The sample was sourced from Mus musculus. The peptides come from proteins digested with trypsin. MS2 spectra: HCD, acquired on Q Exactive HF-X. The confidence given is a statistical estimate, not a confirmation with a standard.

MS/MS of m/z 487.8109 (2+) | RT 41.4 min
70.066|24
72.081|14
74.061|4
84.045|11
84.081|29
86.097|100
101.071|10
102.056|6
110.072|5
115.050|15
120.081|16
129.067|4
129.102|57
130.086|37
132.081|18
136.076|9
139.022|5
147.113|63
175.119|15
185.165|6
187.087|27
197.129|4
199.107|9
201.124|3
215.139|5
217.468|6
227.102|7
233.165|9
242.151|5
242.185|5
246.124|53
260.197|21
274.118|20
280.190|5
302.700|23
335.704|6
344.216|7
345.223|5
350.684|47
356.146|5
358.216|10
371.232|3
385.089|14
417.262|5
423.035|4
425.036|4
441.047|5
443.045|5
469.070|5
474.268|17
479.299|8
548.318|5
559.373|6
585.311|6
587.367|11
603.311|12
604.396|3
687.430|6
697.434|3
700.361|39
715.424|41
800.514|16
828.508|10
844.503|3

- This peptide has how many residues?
  8 amino acid residues.

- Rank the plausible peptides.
  LFRGLQIK
ID confidence: 0.99

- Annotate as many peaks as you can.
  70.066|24 ?
72.081|14 ?
74.061|4 ?
84.045|11 immonium Q-17
84.081|29 immonium K-17
86.097|100 immonium L/I
101.071|10 immonium Q
102.056|6 ?
110.072|5 ?
115.050|15 ?
120.081|16 immonium F
129.067|4 ?
129.102|57 y(1)-18
130.086|37 y(1)-17
132.081|18 ?
136.076|9 ?
139.022|5 ?
147.113|63 y(1)
175.119|15 ?
185.165|6 ?
187.087|27 ?
197.129|4 ?
199.107|9 ?
201.124|3 ?
215.139|5 ?
217.468|6 ?
227.102|7 ?
233.165|9 a(2)
242.151|5 ?
242.185|5 y(2)-18
246.124|53 ?
260.197|21 y(2)
274.118|20 ?
280.190|5 ?
302.700|23 ?
335.704|6 ?
344.216|7 ?
345.223|5 ?
350.684|47 ?
356.146|5 ?
358.216|10 b(6)(2+)
371.232|3 y(3)-17
385.089|14 ?
417.262|5 b(3)
423.035|4 ?
425.036|4 ?
441.047|5 ?
443.045|5 ?
469.070|5 ?
474.268|17 ?
479.299|8 prec-17(2+)
548.318|5 ?
559.373|6 a(5)
585.311|6 ?
587.367|11 b(5)
603.311|12 ?
604.396|3 ?
687.430|6 a(6)
697.434|3 y(6)-17
700.361|39 ?
715.424|41 b(6)
800.514|16 a(7)
828.508|10 b(7)
844.503|3 y(7)-17

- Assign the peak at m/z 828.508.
  The peak at m/z 828.508 is b(7): the first 7 residues (LFRGLQI), charge 1+.